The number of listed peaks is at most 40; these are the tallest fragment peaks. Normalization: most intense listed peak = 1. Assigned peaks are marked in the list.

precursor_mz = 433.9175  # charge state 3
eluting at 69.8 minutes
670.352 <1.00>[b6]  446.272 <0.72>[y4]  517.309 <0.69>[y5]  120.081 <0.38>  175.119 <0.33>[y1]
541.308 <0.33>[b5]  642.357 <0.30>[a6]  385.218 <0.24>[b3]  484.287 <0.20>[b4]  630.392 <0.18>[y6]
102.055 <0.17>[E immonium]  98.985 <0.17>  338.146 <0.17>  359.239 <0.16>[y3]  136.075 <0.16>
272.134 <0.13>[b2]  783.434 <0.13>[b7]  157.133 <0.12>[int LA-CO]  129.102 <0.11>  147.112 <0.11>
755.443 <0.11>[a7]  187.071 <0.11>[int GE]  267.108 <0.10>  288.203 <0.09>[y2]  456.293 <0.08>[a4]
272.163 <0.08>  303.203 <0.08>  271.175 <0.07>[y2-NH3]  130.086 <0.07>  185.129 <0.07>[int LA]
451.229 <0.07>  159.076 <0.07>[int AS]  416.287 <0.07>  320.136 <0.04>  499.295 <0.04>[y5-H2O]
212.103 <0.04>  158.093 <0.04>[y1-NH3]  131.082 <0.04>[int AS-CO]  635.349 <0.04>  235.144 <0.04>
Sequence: RDLVGELASAIR
Confidence in the match: confident
Modified residues: none
Calculated mass: 1298.7306 Da
Matched intensity: 76%
Measured neutral mass: 1298.731 Da
Probably co-isolated: EHALLAFTLGVK [z=3] - 147.112 y1 | 267.108 b2 | 303.203 y3 | 338.146 b3 | 416.287 y4 | 451.229 b4 | 635.349 b6

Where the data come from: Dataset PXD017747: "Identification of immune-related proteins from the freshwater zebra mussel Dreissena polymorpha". Origin (species): Dreissena polymorpha. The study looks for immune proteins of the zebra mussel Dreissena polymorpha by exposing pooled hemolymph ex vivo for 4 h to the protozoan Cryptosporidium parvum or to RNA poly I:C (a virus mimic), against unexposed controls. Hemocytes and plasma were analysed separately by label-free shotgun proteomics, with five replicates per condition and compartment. Protease: trypsin. Instrument for these spectra: Q Exactive HF.